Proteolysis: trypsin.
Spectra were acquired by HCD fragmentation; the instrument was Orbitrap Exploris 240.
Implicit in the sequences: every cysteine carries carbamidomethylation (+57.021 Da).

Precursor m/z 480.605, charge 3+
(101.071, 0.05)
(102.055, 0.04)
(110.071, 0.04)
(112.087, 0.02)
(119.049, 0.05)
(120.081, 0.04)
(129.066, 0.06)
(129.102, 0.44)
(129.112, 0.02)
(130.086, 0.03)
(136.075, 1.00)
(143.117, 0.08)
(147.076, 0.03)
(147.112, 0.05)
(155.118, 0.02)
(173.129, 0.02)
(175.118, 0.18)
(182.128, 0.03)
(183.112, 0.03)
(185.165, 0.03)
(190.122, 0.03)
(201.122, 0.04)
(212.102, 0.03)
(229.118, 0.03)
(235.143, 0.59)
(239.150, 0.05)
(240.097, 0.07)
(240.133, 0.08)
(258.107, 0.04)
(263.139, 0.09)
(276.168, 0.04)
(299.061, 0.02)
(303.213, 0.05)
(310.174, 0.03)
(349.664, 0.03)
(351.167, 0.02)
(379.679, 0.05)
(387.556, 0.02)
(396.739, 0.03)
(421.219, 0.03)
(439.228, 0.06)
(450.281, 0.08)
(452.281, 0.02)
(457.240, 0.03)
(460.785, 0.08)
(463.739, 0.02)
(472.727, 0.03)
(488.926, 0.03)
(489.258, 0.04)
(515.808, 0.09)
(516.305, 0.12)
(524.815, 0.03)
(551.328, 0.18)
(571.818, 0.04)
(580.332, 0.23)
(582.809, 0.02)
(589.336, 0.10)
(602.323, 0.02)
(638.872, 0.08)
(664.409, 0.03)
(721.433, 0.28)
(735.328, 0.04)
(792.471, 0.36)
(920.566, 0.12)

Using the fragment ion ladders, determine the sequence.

The neutral mass is 1438.793 Da for the 3+ precursor at m/z 480.605.

y series (read from the C-terminus; start 19.018, water plus a proton):
y1 175.118: +156.100 = R
y2 303.213: +128.095 = K
y3 450.281: +147.068 = F
y4 551.328: +101.047 = T
y5 664.409: +113.081 = L/I
y6 721.433: +57.024 = G
y7 792.471: +71.038 = A
y8 920.566: +128.095 = K
The whole peptide (MH+) lies 519.23 above the last y ion, matching a gap (residues unknown)

These singly charged ions give only part of the sequence: <gap 519.23>KAGLTFKR. L = Leu or Ile.

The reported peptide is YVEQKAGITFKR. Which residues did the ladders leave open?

Gap 519.23 -> YVEQ (519.233)
Whole peptide: calculated 1438.793 Da, measured 1438.793.

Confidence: 0.99
What each peak is: 136.075 = immonium Y | 235.143 = a2 | 792.471 = y7 | 721.433 = y6 | 580.332 = y10-18^2 | 175.118 = y1 | 551.328 = y4 | 920.566 = y8 | 516.305 = y9-17^2 | 589.336 = y10^2 | 263.139 = b2 | 515.808 = y9-18^2 | 460.785 = y8^2 | 450.281 = y3 | 638.872 = y11^2 | 240.097 = EQ-18 internal | 129.066 = AG internal | 101.071 = immonium Q | 303.213 = y2 | 102.055 = immonium E | 258.107 = EQ internal | 276.168 = y4^2 | 201.122 = VE-28 internal | 120.081 = immonium F | 664.409 = y5 | 229.118 = VE internal | 457.240 = EQKA internal | 524.815 = y9^2 | 396.739 = y7^2 | 112.087 = immonium R-17 | 129.112 = immonium R